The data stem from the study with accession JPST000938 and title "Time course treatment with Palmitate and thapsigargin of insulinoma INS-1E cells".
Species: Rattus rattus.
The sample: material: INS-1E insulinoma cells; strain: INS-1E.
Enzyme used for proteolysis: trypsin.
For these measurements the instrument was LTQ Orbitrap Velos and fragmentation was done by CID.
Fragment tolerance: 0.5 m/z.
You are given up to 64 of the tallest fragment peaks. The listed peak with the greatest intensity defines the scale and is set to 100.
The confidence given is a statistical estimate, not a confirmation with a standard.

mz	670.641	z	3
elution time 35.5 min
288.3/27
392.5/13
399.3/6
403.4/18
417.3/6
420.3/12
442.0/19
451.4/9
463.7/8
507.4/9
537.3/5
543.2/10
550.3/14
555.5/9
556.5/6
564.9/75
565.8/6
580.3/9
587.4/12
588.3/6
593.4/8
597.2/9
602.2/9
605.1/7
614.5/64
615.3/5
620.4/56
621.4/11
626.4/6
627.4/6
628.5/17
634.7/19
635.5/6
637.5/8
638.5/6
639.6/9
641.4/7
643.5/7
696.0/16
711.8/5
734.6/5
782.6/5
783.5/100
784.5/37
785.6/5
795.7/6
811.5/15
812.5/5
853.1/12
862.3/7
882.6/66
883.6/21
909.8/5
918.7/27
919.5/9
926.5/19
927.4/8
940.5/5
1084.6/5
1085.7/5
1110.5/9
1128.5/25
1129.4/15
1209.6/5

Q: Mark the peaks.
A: 288.3 (y2); 403.4 (y3); 550.3 (y4); 811.5 (y6); 926.5 (y7); 1128.5 (y9); 564.9 (y9^2); 614.5 (y10^2); 696.0 (y11^2); 420.3 (b1); 620.4 (b3); 783.5 (b4); 882.6 (b5); 442.0 (b5^2); 1084.6 (b7); 543.2 (b7^2); 918.7 (b13^2); 1110.5 (y9-18); 1209.6 (y10-18); 853.1 (b12-18^2); 507.4 (b2 or y8^2); 621.4 (b3 isotope); 784.5 (b4 isotope); 812.5 (y6 isotope); 883.6 (b5 isotope); 927.4 (y7 isotope); 1129.4 (y9 isotope)

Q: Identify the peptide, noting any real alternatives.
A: [iTRAQ8plex]-DSLYVDSDC[Carbamidomethyl]TM[Oxidation]DIR
Est. probability: 0.99
Next best: n/a

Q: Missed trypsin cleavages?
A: None were missed.

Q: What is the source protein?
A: Profilin-2 (Pfn2, Q9EPC6, Rattus norvegicus), residues 76 to 89.

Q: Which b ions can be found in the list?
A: b1, b3, b4, b5, b7 and b13.

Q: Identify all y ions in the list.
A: y2, y3, y4, y6, y7, y9, y10 and y11.